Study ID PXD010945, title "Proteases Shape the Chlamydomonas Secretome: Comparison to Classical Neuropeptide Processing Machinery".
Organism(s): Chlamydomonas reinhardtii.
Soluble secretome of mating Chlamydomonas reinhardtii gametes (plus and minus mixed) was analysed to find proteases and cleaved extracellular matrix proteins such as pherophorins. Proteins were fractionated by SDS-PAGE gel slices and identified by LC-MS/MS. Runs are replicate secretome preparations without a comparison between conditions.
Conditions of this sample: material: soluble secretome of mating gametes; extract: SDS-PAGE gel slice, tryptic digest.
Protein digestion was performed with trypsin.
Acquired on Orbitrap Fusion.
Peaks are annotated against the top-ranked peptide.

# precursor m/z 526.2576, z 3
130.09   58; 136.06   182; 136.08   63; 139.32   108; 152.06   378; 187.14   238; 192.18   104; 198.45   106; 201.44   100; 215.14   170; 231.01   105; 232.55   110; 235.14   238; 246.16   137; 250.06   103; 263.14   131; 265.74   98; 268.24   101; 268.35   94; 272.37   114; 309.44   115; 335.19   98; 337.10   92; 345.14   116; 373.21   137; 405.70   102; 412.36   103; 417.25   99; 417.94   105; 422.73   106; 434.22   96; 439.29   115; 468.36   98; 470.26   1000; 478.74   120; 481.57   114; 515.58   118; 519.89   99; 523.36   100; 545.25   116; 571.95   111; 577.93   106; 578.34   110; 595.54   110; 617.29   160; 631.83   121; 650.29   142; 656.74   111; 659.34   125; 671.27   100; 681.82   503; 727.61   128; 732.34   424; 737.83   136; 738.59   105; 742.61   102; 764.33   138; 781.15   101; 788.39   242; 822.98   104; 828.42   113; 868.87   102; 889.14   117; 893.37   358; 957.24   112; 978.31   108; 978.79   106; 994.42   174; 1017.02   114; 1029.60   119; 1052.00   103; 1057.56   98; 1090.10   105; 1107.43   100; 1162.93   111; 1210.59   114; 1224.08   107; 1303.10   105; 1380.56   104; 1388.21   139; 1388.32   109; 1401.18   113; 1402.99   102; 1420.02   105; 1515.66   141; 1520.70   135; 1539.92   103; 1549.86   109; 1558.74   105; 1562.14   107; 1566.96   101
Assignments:
130.09: y1-NH3
136.08: imm Y
187.14: a2
215.14: b2
345.14: internal TEN
373.21: y3
470.26: y4
478.74: y9 2+
545.25: b10-H2O 2+
617.29: y11 2+
681.82: y12 2+
732.34: y13 2+
828.42: y7
Assignment: LTENYGASRDPPEK, probability 99%
Calculated mass: 1575.7529 Da
Precursor error: -1.2 ppm
Cleavages seen: 7 of 13
Protein match: E1 ubiquitin-activating enzyme (CHLRE_09g386400v5, A8J1C1)
Organism: Chlamydomonas reinhardtii
Neutral mass: 1575.751 Da
Residues whose order the peaks leave open: N4-Y5, G6-A7, S8-D10, P12-K14